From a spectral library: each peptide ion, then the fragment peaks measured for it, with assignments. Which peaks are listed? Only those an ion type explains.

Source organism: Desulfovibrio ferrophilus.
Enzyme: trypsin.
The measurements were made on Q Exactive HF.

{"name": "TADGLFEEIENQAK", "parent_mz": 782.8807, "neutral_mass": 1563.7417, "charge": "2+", "ions": [[120.081, 265, "imm(F)"], [129.103, 349, "y1-H2O"], [145.097, 914, "a2"], [147.113, 224, "y1"], [173.092, 902, "b2"], [201.123, 674, "y2-NH3"], [244.093, 221, "int(EN)"], [286.142, 299, "int(DGL)"], [288.119, 414, "b3"], [345.142, 492, "b4"], [346.210, 226, "y3"], [440.215, 501, "b5-H2O"], [460.250, 415, "y4"], [589.292, 360, "y5"], [702.376, 380, "y6"], [831.415, 461, "y7"], [960.457, 713, "y8"], [1107.536, 999, "y9"]]}
Reliability: 99%